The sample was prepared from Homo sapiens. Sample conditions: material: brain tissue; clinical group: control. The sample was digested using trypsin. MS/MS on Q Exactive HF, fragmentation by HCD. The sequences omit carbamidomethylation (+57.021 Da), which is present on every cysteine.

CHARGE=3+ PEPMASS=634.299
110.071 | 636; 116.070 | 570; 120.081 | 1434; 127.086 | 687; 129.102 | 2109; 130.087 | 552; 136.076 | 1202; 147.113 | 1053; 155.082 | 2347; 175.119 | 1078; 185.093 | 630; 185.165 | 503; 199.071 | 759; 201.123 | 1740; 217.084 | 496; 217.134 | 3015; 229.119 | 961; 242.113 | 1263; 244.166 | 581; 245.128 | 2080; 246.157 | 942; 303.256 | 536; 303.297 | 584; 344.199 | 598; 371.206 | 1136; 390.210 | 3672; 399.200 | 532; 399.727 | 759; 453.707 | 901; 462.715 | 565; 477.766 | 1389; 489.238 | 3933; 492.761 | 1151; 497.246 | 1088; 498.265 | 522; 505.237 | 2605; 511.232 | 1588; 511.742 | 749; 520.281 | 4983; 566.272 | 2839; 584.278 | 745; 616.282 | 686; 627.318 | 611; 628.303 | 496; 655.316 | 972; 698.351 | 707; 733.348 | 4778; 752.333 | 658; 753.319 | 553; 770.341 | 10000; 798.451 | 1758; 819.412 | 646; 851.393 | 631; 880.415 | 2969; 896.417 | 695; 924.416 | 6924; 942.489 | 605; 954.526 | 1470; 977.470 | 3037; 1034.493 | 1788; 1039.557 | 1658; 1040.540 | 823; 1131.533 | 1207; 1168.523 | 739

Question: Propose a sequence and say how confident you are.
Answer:
* RGPGESADPGPFVEDGTGR (prob. 0.99)

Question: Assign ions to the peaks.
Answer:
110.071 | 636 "?"; 116.070 | 570 "?"; 120.081 | 1434 "imm. F"; 127.086 | 687 "int(GP-CO)"; 129.102 | 2109 "?"; 130.087 | 552 "?"; 136.076 | 1202 "?"; 147.113 | 1053 "?"; 155.082 | 2347 "int(GP)"; 175.119 | 1078 "y1"; 185.093 | 630 "?"; 185.165 | 503 "?"; 199.071 | 759 "int(ES-H2O)"; 201.123 | 1740 "int(VE-CO)"; 217.084 | 496 "int(ES)"; 217.134 | 3015 "int(PF-CO)"; 229.119 | 961 "int(VE)"; 242.113 | 1263 "?"; 244.166 | 581 "?"; 245.128 | 2080 "int(PF)"; 246.157 | 942 "?"; 303.256 | 536 "?"; 303.297 | 584 "?"; 344.199 | 598 "int(PFV)"; 371.206 | 1136 "?"; 390.210 | 3672 "y4"; 399.200 | 532 "int(PGPF)"; 399.727 | 759 "?"; 453.707 | 901 "b10-H2O++"; 462.715 | 565 "b10++"; 477.766 | 1389 "?"; 489.238 | 3933 "y9++"; 492.761 | 1151 "?"; 497.246 | 1088 "b5"; 498.265 | 522 "?"; 505.237 | 2605 "y5"; 511.232 | 1588 "?"; 511.742 | 749 "?"; 520.281 | 4983 "?"; 566.272 | 2839 "y11++"; 584.278 | 745 "b6"; 616.282 | 686 "?"; 627.318 | 611 "a7"; 628.303 | 496 "?"; 655.316 | 972 "b7"; 698.351 | 707 "?"; 733.348 | 4778 "y7"; 752.333 | 658 "b8-H2O"; 753.319 | 553 "b8-NH3"; 770.341 | 10000 "b8"; 798.451 | 1758 "?"; 819.412 | 646 "?"; 851.393 | 631 "?"; 880.415 | 2969 "y8"; 896.417 | 695 "a10"; 924.416 | 6924 "b10"; 942.489 | 605 "?"; 954.526 | 1470 "?"; 977.470 | 3037 "y9"; 1034.493 | 1788 "y10"; 1039.557 | 1658 "?"; 1040.540 | 823 "?"; 1131.533 | 1207 "y11"; 1168.523 | 739 "?"

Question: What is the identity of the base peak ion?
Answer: m/z 770.341 is b8: the first 8 residues (RGPGESAD), charge 1+.

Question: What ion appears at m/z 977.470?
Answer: It is y9 at m/z 977.470: the last 9 residues (PFVEDGTGR), charge 1+.

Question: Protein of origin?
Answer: Caskin-1 (CASKIN1, Q8WXD9), residues 1079 to 1097.